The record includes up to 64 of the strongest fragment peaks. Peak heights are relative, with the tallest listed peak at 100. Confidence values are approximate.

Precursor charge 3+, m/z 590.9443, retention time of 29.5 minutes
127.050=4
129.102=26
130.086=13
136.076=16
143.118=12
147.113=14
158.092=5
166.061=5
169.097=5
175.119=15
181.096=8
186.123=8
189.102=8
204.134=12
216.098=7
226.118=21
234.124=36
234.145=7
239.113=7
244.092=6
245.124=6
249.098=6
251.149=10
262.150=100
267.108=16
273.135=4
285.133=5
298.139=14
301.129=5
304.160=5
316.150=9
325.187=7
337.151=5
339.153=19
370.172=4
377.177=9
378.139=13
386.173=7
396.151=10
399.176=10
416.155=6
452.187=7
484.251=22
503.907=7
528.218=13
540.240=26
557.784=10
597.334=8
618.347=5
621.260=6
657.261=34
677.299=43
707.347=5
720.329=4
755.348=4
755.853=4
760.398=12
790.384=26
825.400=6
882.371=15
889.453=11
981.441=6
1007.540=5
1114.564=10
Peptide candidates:
- (cam)-GFHEEPQVLHYDSR [uncertain]
- GFH(cam)EEPQVLHYDSR [outside chance]
The fragments leave the site open.
Observed mass: 1769.811 Da
Peak assignments under the best match: y1 (175.12) | y2 (262.15) | y3 (377.18) | y4 (540.24) | y5 (677.30) | y5^2+ (339.15) | y6 (790.38) | y7 (889.45) | y9 (1114.56) | y9^2+ (557.78) | y12^3+ (503.91) | b3 (399.18) | b4 (528.22) | b5 (657.26) | b7 (882.37) | b8 (981.44) | y1-NH3 (158.09) | y2-NH3 (245.12) | a2 (234.12) | internal-PQ (226.12) | internal-HE-CO (239.11) | internal-HE-H2O (249.10) | internal-LH (251.15) | internal-HE (267.11) | internal-HY-CO (273.14) | internal-FH (285.13) | internal-HY (301.13) | internal-PQV (325.19) | internal-HEE-H2O (378.14) | internal-HEE (396.15) | internal-HYD (416.16) | immonium Y (136.08)

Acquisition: Taxon: Escherichia coli. The digest was prepared with trypsin. Setup: Q Exactive, HCD.